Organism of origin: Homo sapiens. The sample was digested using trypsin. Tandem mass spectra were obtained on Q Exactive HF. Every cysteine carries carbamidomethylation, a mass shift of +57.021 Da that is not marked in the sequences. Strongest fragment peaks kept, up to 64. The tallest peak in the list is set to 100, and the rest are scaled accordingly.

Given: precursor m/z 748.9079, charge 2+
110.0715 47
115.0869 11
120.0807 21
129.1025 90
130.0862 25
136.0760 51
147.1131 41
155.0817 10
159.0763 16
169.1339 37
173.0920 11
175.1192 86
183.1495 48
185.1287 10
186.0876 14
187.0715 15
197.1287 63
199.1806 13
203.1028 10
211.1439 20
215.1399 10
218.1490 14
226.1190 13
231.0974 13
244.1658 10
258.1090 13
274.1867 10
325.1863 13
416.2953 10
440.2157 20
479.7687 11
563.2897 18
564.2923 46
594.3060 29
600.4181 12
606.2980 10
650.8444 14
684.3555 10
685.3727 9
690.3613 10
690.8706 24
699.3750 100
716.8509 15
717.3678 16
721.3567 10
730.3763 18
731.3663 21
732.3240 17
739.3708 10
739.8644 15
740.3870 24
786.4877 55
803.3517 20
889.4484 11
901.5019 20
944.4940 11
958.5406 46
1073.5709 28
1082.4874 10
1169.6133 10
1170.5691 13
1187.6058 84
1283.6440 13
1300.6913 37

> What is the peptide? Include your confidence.
  VPINDGN[Deamidated]GEAILKR (confident)

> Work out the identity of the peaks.
159.0763	internal-GE-CO
169.1339	a2
175.1192	y1
183.1495	internal-PI-CO
185.1287	internal-AI
187.0715	internal-GE
197.1287	b2
211.1439	internal-PI
258.1090	internal-GEA
325.1863	internal-PIN
416.2953	y3
440.2157	internal-PIND
479.7687	y9^2
594.3060	y11^2
600.4181	y5
650.8444	y12^2
690.3613	y13-H2O^2
690.8706	y13-NH3^2
699.3750	y13^2
740.3870	parent-NH3^2
786.4877	y7
901.5019	y8
958.5406	y9
1073.5709	y10
1169.6133	y11-H2O
1170.5691	y11-NH3
1187.6058	y11
1283.6440	y12-NH3
1300.6913	y12

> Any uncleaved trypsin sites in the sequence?
Missed sites: 1, after K13.